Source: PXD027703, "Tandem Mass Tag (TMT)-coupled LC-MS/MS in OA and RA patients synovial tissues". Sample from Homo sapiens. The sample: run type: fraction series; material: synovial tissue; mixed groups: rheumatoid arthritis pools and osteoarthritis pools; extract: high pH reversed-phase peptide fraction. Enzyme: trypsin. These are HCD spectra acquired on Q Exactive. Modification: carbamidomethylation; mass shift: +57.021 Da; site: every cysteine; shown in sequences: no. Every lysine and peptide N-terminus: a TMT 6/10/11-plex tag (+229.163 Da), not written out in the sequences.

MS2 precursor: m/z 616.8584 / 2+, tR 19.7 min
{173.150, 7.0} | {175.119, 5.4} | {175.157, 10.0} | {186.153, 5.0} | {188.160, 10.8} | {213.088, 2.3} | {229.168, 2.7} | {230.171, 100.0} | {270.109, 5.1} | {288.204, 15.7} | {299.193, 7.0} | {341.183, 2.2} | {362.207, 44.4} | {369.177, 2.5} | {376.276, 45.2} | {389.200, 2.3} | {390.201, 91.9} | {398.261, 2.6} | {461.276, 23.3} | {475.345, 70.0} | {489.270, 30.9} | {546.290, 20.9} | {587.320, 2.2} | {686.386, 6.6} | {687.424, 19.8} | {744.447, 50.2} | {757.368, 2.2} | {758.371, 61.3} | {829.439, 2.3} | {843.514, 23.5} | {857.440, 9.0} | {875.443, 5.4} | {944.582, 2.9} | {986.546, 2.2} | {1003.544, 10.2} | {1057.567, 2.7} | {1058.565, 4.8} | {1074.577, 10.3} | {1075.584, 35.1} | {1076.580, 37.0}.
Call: CVGPDVK
How sure: high, 95%
Mods: only the fixed ones; Calculated mass: 1231.7000 Da; Error: +1.8 ppm; Matched intensity: 76%; Backbone bonds with an ion: 5 of 6; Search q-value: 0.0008; Specificity: one end was not made by the enzyme; Residues the ladder does not order: P4-D5
Labelled peaks:
* 376.28 = y1
* 475.35 = y2
* 687.42 = y4
* 744.45 = y5
* 843.51 = y6
* 390.20 = b1
* 489.27 = b2
* 546.29 = b3
* 758.37 = b5
* 857.44 = b6
* 362.21 = a1
* 461.28 = a2
* 829.44 = a6
* 213.09 = PD internal
* 270.11 = GPD internal
* 369.18 = VGPD internal
* 230.17 = cleaved tag